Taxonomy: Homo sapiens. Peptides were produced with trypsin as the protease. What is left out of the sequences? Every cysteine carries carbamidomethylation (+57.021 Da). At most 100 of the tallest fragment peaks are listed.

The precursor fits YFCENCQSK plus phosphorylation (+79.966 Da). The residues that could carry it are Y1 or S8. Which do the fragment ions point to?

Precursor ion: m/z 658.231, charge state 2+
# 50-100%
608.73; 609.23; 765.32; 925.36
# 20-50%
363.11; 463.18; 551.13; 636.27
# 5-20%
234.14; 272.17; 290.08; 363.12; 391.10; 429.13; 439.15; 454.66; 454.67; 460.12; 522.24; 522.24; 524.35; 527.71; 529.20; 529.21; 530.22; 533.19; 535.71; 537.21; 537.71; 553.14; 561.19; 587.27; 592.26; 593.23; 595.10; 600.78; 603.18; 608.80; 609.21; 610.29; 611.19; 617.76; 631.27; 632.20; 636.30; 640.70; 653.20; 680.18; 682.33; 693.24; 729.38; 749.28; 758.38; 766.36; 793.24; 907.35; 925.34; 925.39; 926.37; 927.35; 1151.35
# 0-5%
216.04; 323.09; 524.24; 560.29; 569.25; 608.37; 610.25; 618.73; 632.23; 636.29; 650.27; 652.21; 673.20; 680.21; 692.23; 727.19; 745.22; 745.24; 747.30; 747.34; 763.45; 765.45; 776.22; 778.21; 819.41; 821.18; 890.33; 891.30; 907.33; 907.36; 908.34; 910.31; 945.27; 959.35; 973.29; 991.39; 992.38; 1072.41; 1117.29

Y(+79.97)FCENCQSK, with Y1 as the site. y7^2 at 463.18, y6 at 765.32 and y7 at 925.36: consistent with Y1, not with S8.

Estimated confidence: 99%
Matched peaks: y2 (234.14), y4 (522.24), y5 (636.27), y6 (765.32), y7 (925.36), y7^2 (463.18), y8 (1072.41), b2 (391.10), b3 (551.13), b4 (680.18), y6-18 (747.30), y7-18 (907.33), y7-17^2 (454.66), y8-18^2 (527.71), a1 (216.04), a2 (363.11), internal-CE (290.08), y7-18 M+1 (908.34)